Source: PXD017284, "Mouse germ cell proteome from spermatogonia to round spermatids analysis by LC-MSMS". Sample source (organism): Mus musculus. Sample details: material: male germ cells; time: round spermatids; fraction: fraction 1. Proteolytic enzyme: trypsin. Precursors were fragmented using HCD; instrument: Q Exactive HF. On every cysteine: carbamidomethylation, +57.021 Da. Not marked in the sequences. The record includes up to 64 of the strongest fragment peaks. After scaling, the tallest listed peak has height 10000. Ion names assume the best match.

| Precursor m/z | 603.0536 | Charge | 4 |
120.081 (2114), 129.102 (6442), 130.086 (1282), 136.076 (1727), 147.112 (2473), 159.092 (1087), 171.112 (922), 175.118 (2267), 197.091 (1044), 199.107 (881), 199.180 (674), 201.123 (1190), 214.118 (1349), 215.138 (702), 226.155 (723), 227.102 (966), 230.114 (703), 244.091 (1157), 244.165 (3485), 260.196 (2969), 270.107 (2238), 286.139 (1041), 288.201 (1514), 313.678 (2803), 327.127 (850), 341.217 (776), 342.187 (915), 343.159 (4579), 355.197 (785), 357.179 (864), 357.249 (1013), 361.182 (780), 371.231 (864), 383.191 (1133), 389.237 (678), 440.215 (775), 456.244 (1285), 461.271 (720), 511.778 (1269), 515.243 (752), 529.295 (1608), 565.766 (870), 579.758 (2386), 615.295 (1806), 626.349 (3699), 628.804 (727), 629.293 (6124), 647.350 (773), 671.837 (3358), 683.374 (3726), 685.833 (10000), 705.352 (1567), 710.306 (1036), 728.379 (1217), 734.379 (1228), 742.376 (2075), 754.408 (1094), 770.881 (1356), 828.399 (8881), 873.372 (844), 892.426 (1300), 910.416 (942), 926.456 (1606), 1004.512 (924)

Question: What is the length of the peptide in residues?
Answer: Residue count: 24.

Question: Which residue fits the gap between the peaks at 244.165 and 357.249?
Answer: The difference is 113.084, which corresponds to leucine or isoleucine (L/I), residue mass 113.084.

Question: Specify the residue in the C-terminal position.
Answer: Lysine, i.e. K.

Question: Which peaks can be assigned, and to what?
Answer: 147.112 [y(1)]; 244.165 [y(2)]; 357.249 [y(3)]; 529.295 [y(5)]; 626.349 [y(6)]; 313.678 [y(6)(2+)]; 683.374 [y(7)]; 342.187 [y(7)(2+)]; 754.408 [y(8)]; 926.456 [y(10)]; 873.372 [b(9)]; 515.243 [b(10)(2+)]; 579.758 [b(11)(2+)]; 629.293 [b(12)(2+)]; 685.833 [b(13)(2+)]; 742.376 [b(14)(2+)]; 770.881 [b(15)(2+)]; 828.399 [b(16)(2+)]; 892.426 [b(18)(2+)]; 129.102 [y(1)-H2O]; 130.086 [y(1)-NH3]; 226.155 [y(2)-H2O]; 171.112 [int. LG]; 214.118 [int. VGG]; 244.091 [int. GGE]; 270.107 [int. PGD]; 286.139 [int. LGD]; 327.127 [int. GPGD]; 343.159 [int. VGGE]; 383.191 [int. PGDL]

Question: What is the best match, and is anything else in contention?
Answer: RDSVGGEGDREVLLGDAGPGDLPK
How sure: 99%
Next best: none found